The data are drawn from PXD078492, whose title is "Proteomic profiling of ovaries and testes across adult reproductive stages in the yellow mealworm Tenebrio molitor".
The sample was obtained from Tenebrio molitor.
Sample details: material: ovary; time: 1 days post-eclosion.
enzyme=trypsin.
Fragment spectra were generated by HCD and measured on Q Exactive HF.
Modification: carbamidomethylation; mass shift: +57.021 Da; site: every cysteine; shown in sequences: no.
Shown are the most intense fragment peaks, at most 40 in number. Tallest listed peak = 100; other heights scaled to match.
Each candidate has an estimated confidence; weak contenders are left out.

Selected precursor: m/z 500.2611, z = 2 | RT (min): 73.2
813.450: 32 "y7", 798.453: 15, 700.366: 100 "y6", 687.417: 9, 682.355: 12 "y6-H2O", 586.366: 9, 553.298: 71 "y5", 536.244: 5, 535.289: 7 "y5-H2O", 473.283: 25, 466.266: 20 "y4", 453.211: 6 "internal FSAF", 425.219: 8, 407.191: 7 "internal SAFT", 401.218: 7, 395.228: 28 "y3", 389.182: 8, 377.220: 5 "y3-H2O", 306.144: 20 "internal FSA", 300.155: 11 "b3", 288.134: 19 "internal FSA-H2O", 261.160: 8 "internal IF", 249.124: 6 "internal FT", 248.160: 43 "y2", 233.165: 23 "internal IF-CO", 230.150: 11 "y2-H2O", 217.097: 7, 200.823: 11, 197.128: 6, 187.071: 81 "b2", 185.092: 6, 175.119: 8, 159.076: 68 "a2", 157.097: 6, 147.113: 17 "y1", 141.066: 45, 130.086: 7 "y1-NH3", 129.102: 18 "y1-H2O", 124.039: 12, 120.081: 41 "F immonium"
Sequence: GEIFSAFTK [secure]
Molecular formula: C47H70N10O14 | Share of listed intensity explained: 78% | Bonds covered: 7 of 8 | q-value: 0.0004